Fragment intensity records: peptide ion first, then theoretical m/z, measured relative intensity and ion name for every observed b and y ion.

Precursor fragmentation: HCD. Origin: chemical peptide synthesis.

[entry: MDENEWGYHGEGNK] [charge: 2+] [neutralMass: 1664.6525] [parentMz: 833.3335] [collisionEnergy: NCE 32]
- 147.113(18) y1
- 247.075(63) b2
- 261.156(10) y2
- 318.177(29) y3
- 376.117(28) b3
- 447.220(12) y4
- 490.160(19) b4
- 504.241(76) y5
- 524.236(9) y9++
- 588.757(3) y10++
- 619.203(29) b5
- 641.300(64) y6
- 645.779(11) y11++
- 710.300(15) y12++
- 760.281(7) b13++
- 767.813(11) y13++
- 804.363(22) y7
- 805.282(3) b6
- 861.385(100) y8
- 1025.367(2) b8
- 1047.464(76) y9
- 1162.426(6) b9
- 1176.507(22) y10
- 1219.447(3) b10
- 1290.550(12) y11
- 1348.490(5) b11
- 1405.511(3) b12
- 1419.592(5) y12
- 1519.554(4) b13
- 1534.619(4) y13
$$$$

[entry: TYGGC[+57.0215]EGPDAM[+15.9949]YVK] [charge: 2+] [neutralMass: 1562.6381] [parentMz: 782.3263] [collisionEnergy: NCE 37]
- 147.113(65) y1
- 246.181(44) y2
- 265.118(100) b2
- 322.140(34) b3
- 379.161(14) b4
- 409.245(65) y3
- 420.202(9) y7++
- 539.192(5) b5
- 556.280(39) y4
- 627.317(57) y5
- 742.344(9) y6
- 839.397(46) y7
- 896.418(92) y8
- 937.336(5) b9
- 1025.461(20) y9
- 1185.491(5) y10
- 1242.513(7) y11
- 1299.534(22) y12
$$$$

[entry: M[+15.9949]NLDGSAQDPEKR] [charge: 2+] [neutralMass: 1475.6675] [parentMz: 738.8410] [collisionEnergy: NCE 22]
- 175.119(11) y1
- 262.086(30) b2
- 303.214(31) y2
- 375.170(23) b3
- 490.197(54) b4
- 494.246(7) y9++
- 529.309(100) y4
- 547.218(4) b5
- 608.302(8) y11++
- 634.250(4) b6
- 644.336(15) y5
- 665.323(4) y12++
- 705.287(3) b7
- 772.395(10) y6
- 833.346(7) b8
- 843.432(12) y7
- 948.373(63) b9
- 987.485(61) y9
- 1102.512(43) y10
- 1174.468(18) b11
- 1215.596(10) y11
- 1302.563(5) b12
$$$$

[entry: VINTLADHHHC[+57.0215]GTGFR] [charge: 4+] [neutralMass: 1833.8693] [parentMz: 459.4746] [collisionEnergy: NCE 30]
- 175.119(22) y1
- 213.160(25) b2
- 379.209(5) y3
- 417.687(18) y7++
- 432.188(10) y11+++
- 469.883(15) y12+++
- 480.257(8) y4
- 486.217(19) y8++
- 503.565(31) y13+++
- 537.278(26) y5
- 541.580(100) y14+++
- 554.746(48) y9++
- 579.274(39) y15+++
- 612.260(32) y10++
- 647.778(91) y11++
- 697.309(20) y6
- 704.320(72) y12++
- 754.844(32) y13++
- 811.866(21) y14++
- 834.368(14) y7
$$$$

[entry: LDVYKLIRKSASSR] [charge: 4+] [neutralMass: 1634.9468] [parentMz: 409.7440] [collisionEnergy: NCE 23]
- 175.095(1) y3++
- 175.119(1) y1
- 210.614(1) y4++
- 229.118(6) b2
- 254.130(1) y5++
- 262.151(1) y2
- 302.182(1) y8+++
- 310.176(1) b5++
- 318.177(1) y6++
- 328.187(1) b3
- 339.877(2) y9+++
- 349.183(1) y3
- 366.718(1) b6++
- 377.241(1) b9+++
- 382.575(2) y10+++
- 396.228(1) y7++
- 420.220(1) y4
- 429.931(1) b11+++
- 436.930(14) y11+++
- 452.770(4) y8++
- 458.942(1) b12+++
- 469.953(43) y12+++
- 491.250(1) b4
- 507.252(1) y5
- 508.295(100) y13+++
- 509.312(10) y9++
- 565.358(1) b9++
- 573.359(6) y10++
- 619.345(1) b5
- 635.347(1) y6
- 654.891(5) y11++
- 732.429(1) b6
$$$$

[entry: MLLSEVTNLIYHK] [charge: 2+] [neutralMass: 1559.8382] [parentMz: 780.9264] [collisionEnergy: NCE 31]
- 147.113(11) y1
- 245.132(100) b2
- 284.172(23) y2
- 358.216(20) b3
- 445.248(2) b4
- 447.235(38) y3
- 558.806(2) y9++
- 560.319(13) y4
- 574.291(3) b5
- 602.322(3) y10++
- 658.864(4) y11++
- 787.446(11) y6
- 888.494(27) y7
- 987.562(25) y8
- 1116.605(13) y9
- 1203.637(25) y10
- 1316.721(9) y11
$$$$

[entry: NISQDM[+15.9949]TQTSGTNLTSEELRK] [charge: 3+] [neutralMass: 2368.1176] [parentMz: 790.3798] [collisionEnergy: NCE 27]
- 147.113(1) y1
- 228.134(34) b2
- 303.214(2) y2
- 315.166(5) b3
- 381.211(1) y6++
- 416.298(2) y3
- 431.735(2) y7++
- 488.277(1) y8++
- 545.341(2) y4
- 558.252(1) b5
- 595.822(1) y10++
- 624.333(3) y11++
- 667.849(5) y12++
- 674.383(1) y5
- 705.287(1) b6
- 718.373(9) y13++
- 761.415(5) y6
- 782.402(7) y14++
- 832.926(12) y15++
- 862.463(9) y7
- 906.444(13) y16++
- 934.393(1) b8
- 963.957(28) y17++
- 975.547(2) y8
- 1027.987(13) y18++
- 1035.441(1) b9
- 1071.503(100) y19++
- 1089.590(2) y9
- 1190.638(1) y10
- 1247.659(2) y11
- 1280.542(1) b12
- 1334.691(2) y12
- 1435.739(3) y13
$$$$

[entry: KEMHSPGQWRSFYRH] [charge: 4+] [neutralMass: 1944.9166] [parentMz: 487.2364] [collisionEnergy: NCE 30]
- 156.077(39) y1
- 258.145(2) b2
- 263.626(21) b4++
- 307.142(20) b5++
- 389.185(2) b3
- 445.223(45) y10+++
- 474.234(20) y11+++
- 475.241(6) y3
- 519.920(3) y12+++
- 526.244(19) b4
- 563.600(4) y13+++
- 590.294(7) y8++
- 606.615(9) y14+++
- 613.276(5) b5
- 618.805(26) y9++
- 619.298(16) b10++
- 667.331(100) y10++
- 709.342(4) y5
- 710.847(15) y11++
$$$$